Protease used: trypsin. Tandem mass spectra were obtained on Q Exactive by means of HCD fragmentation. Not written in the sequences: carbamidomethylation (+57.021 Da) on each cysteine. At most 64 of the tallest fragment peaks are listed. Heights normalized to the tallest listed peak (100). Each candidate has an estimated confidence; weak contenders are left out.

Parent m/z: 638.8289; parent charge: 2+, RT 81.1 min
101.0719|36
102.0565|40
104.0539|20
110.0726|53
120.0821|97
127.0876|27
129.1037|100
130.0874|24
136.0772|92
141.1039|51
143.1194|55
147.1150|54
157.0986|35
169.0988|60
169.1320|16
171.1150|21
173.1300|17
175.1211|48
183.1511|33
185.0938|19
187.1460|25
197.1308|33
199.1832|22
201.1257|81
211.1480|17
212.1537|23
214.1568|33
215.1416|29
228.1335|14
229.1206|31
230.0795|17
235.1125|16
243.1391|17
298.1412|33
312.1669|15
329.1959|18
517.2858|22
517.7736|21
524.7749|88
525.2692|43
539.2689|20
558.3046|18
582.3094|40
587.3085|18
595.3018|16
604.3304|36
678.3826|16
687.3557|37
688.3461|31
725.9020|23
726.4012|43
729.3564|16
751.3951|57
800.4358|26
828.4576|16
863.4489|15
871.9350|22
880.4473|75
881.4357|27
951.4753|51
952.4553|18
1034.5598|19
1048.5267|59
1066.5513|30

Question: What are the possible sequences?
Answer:
1. DIPAEFSGVWR (0.99)

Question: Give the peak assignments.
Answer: imm F = 120.0821, y9++ = 524.7749, a2+ = 201.1257, y7+ = 880.4473, y9+ = 1048.5267, y6+ = 751.3951, y8+ = 951.4753, y1+ = 175.1211, imm E = 102.0565, y5+ = 604.3304, int(PAE) = 298.1412, b2+ = 229.1206, y4+ = 517.2858, y5-NH3+ = 587.3085